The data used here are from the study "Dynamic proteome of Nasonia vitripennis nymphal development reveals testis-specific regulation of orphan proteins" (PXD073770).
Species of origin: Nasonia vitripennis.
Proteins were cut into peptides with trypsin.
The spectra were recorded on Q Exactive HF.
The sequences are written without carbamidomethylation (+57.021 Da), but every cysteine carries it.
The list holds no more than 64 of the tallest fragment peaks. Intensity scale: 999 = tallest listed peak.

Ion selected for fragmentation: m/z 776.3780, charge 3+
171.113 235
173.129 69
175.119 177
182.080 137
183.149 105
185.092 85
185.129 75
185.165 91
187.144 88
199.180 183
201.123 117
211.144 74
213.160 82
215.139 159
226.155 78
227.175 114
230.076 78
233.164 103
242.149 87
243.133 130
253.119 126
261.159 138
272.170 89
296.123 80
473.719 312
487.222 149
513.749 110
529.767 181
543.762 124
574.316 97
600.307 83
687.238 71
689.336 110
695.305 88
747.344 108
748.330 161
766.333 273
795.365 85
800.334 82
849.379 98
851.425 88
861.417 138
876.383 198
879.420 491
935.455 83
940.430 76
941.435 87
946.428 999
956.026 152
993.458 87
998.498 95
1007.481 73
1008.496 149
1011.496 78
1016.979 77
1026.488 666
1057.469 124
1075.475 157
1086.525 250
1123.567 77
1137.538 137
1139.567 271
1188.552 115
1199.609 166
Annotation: 574.316 is y5, 689.336 is y6, 849.379 is y7, 946.428 is y8, 473.719 is y8^2, 1075.475 is y9, 1188.552 is y10, 243.133 is b2, 695.305 is b6, 766.333 is b7, 879.420 is b8, 1026.488 is b9, 513.749 is b9^2, 1139.567 is b10, 1057.469 is y9-H2O, 748.330 is b7-H2O, 861.417 is b8-H2O, 1008.496 is b9-H2O, 215.139 is a2, 851.425 is a8, 998.498 is a9, 185.129 is internal AL, 199.180 is internal LL-CO, 227.175 is internal LL, 233.164 is internal LF-CO, 242.149 is internal QI, 261.159 is internal LF, 687.238 is internal PCDADQ
Suggested sequence: ELHEDAALFLLEPCDADQIK
Confidence: secure, 99%
Formula: C102H159N25O35S
Mass error: -1.3 ppm
Matched intensity: 58%
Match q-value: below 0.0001
Protein: Ankyrin repeat and FYVE domain-containing protein 1 (100119128, A0A7M7IPU0)
Protein positions: 438-457
Precursor neutral mass: 2326.112 Da
Order taken from the database: E1-L2, H3-A6, A16-K20